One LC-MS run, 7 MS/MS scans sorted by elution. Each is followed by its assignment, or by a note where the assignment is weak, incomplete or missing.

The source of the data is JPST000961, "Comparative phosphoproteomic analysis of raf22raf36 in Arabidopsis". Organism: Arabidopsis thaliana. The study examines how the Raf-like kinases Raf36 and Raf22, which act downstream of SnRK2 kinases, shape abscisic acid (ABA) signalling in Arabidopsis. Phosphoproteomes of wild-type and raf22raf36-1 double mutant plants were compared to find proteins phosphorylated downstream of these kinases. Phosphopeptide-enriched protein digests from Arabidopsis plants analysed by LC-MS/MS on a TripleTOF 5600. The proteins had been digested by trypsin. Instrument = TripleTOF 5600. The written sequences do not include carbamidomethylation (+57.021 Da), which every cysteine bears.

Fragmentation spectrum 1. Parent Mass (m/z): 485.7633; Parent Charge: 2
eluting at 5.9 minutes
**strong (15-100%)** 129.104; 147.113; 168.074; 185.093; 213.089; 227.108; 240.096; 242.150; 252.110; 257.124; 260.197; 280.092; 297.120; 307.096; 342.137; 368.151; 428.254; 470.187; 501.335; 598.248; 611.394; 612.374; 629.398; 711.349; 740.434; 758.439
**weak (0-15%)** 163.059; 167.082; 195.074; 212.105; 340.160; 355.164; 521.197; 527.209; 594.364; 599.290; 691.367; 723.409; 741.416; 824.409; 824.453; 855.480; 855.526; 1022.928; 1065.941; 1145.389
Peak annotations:
y1 147.113
y2 260.197
y5 501.335
y6 629.398
y7 758.439
y8 855.480
y8 2+ 428.254
b2 213.089
b4 470.187
b5 527.209
b6 598.248
b8 824.409
y1-H2O 129.104
y6-NH3 612.374
y7-H2O 740.434
y7-NH3 741.416
b2-H2O 195.074
a2 185.093
GAL internal 242.150
QGA internal 257.124
Possible peptides: {"DPEQGALLK": 0.99}
Chemical formula: C42H71N11O15 | Calculated mass: 969.5131 Da | Intensity explained: 62% | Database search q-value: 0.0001

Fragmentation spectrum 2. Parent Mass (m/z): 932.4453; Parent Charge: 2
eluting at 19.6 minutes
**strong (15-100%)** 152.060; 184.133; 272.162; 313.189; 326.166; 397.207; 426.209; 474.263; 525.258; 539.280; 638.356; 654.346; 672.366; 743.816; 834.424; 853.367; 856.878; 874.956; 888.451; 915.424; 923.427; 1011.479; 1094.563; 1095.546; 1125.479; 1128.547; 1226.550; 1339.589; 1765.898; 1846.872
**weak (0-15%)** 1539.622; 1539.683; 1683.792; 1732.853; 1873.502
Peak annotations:
y4 474.263
y6 672.366
y7 853.367
y10 1125.479
y11 1226.550
y12 1339.589
b3 326.166
b4 397.207
b5 525.258
b6 638.356
y6-H2O 654.346
y11-H3PO4 1128.547
b11-H3PO4 1094.563
precursor-H2O 2+ 923.427
PEAQI internal 539.280
Possible peptides: {"VPEAQITNSAT(+79.97)PTTTPR": 0.95}
Chemical formula: C75H127N22O31P | Calculated mass: 1862.8775 Da | Intensity explained: 55% | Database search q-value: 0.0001

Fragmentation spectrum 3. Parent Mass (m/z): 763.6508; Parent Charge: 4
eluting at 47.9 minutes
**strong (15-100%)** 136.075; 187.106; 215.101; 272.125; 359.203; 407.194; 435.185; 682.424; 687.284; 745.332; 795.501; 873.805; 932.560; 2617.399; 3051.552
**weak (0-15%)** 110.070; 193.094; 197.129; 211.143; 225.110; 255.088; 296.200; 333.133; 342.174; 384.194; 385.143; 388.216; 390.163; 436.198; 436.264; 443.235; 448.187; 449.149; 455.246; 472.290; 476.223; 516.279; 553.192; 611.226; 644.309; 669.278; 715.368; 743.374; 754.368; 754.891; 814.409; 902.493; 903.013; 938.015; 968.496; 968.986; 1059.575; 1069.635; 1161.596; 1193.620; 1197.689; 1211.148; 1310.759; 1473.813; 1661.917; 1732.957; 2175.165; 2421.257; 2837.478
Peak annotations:
y3 359.203
y4 472.290
y6 682.424
y7 795.501
y8 932.560
y9 1069.635
y10 1197.689
y11 1310.759
y12 1473.813
y14 1661.917
y15 1732.957
y16 2+ 902.493
y17 2+ 938.015
y20 2+ 1059.575
y21 2175.165
y22 2+ 1161.596
y23 2421.257
y23 2+ 1211.148
y25 2617.399
y27 2837.478
b2 215.101
b3 272.125
b4 435.185
y3-NH3 342.174
a2 187.106
a4 407.194
precursor 3051.552
PV internal 197.129
IP internal 211.143
PVVM(+15.99) internal 443.235
imm. H 110.070
imm. Y 136.075
Possible peptides: {"DVGYPVVM(+15.99)GSGVAAASTYLQHHIPLIPSR": 0.99}
Chemical formula: C137H215N37O40S | Calculated mass: 3050.5648 Da | Intensity explained: 66% | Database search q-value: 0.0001

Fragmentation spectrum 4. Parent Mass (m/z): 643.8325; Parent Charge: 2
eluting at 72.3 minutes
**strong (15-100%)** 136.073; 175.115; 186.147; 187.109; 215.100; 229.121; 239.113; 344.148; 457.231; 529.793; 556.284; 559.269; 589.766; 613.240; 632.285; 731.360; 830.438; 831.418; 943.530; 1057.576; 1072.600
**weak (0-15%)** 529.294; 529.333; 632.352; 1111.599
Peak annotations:
y6 731.360
y7 830.438
y8 943.530
b2 215.100
b3 344.148
b4 457.231
a2 187.109
VE internal 229.121
Possible peptides: {"DVEIVVENVDR": 0.90}
Chemical formula: C54H91N15O21 | Calculated mass: 1285.6514 Da | Intensity explained: 53% | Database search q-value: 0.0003

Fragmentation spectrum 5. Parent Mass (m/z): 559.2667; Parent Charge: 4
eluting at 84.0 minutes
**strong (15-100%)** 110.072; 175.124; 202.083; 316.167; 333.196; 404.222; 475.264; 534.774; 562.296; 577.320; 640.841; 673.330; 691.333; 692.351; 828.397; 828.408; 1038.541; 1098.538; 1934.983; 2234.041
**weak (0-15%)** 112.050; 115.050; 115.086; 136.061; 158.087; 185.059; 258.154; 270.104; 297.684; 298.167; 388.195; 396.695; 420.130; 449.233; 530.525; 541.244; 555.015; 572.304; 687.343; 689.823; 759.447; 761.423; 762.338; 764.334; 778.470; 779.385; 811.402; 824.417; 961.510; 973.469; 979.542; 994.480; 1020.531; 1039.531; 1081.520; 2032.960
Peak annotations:
y4 404.222
y5 475.264
y6 562.296
y7 691.333
y8 828.397
y10 1038.541
y18 2032.960
b2 202.083
b7 762.338
y7-H2O 673.330
y10-H2O 1020.531
y18-H3PO4 1934.983
b2-NH3 185.059
b10-H3PO4 1098.538
precursor-H3PO4 4+ 534.774
precursor 2234.041
imm. H 110.072
Possible peptides: {"SNTSDTRPRT(+79.97)PIHESAATGR": 0.65, "SNTS(+79.97)DTRPRTPIHESAATGR": 0.10, "SNT(+79.97)SDTRPRTPIHESAATGR": 0.05}
These differ only in where the modification sits.

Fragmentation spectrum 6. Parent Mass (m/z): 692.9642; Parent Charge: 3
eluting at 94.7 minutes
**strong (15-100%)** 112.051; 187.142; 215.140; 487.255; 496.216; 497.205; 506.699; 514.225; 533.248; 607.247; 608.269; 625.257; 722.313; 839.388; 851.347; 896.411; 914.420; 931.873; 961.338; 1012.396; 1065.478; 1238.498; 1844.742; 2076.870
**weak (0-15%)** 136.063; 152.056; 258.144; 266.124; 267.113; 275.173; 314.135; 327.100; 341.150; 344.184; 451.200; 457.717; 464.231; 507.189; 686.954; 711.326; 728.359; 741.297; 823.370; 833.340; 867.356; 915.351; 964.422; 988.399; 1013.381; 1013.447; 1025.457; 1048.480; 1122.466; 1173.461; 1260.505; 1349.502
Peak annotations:
y2 275.173
y4 487.255
y8 915.351
y9 1012.396
y9 2+ 506.699
y11 1238.498
y15 2+ 867.356
y16 2+ 931.873
y17 2+ 988.399
b2 215.140
b3 344.184
b6 711.326
b7 839.388
b9 1065.478
b9 2+ 533.248
y2-NH3 258.144
y9-H3PO4 914.420
y9-H3PO4 2+ 457.717
y12-NH3 1349.502
y16-H2O 1844.742
a2 187.142
precursor-H2O 3+ 686.954
precursor 2076.870
HQ internal 266.124
EPS internal 314.135
TEHQ internal 496.216
Possible peptides: {"TLETEHQPEPSSSS(+79.97)PDQK": 0.50, "TLETEHQPEPSSS(+79.97)SPDQK": 0.20, "TLETEHQPEPSS(+79.97)SSPDQK": 0.20, "TLETEHQPEPS(+79.97)SSSPDQK": 0.05}
These differ only in where the modification sits.

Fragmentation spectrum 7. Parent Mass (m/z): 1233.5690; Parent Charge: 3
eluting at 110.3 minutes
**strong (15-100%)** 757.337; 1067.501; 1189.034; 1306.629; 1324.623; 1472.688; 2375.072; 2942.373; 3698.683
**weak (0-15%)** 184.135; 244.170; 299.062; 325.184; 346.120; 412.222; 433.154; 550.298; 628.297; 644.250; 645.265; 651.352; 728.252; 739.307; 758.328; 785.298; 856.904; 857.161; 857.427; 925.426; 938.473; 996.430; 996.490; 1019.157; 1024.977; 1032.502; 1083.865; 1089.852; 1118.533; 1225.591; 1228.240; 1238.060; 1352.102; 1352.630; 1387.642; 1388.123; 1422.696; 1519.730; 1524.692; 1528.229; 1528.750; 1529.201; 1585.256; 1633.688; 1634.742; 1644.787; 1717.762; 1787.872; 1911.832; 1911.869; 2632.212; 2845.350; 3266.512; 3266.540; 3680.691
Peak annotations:
y2 244.170
y6 728.252
y17 1717.762
y19 1911.869
y20 2+ 1024.977
y23 2375.072
y26 2632.212
y27 2+ 1352.102
y28 2+ 1387.642
y29 2845.350
y30 2942.373
y31 2+ 1528.229
y32 2+ 1585.256
y33 3266.540
y34 3+ 1118.533
b3 346.120
b4 433.154
b6 644.250
b7 757.337
b9 925.426
b11 1067.501
b13 1225.591
b14 1324.623
b34 2+ 1644.787
y8-H3PO4 758.328
y30-H3PO4 2+ 1422.696
y31-NH3 2+ 1519.730
b14-H2O 1306.629
precursor 3698.683
SPNL internal 412.222
Possible peptides: {"(+42.01)-SSESPNLPAAAGTVPDNHPPPPPVVTAAEAGSDDS(+79.97)PK": 0.80, "(+42.01)-SSESPNLPAAAGTVPDNHPPPPPVVTAAEAGS(+79.97)DDSPK": 0.20}
These differ only in where the modification sits.